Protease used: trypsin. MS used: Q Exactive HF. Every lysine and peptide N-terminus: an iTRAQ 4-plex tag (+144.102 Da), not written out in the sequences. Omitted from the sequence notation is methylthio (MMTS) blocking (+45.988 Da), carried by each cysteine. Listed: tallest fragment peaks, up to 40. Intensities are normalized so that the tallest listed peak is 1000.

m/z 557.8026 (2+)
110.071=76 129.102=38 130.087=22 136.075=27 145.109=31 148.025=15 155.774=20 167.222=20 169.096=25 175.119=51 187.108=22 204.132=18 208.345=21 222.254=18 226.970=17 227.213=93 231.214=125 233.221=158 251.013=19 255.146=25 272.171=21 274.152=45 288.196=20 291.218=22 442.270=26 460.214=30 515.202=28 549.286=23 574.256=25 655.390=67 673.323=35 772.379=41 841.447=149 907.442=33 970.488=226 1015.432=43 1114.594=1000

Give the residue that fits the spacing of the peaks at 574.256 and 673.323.
Gap: 99.067 | Match: valine (V) | Residue mass: 99.068

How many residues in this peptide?
Length: 9 residues.

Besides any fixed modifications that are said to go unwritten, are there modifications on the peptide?
No, nothing to report.

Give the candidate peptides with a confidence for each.
EADNVVAPR [99%]

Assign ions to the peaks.
y1 = 175.12, y2 = 272.17, y4 = 442.27, y6 = 655.39, y8 = 841.45, b1 = 274.15, b3 = 460.21, b4 = 574.26, b5 = 673.32, y2-NH3 = 255.15, precursor-NH3^2 = 549.29, precursor = 1114.59, cleaved tag = 145.11

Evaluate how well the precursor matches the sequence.
theoretical_mz=557.8023; error=+0.6 ppm.

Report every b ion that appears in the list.
b1, b3, b4 and b5.

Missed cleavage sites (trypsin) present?
It has none.

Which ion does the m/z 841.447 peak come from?
The peak at m/z 841.447 comes from y8, that is, the last 8 residues (ADNVVAPR), charge 1+.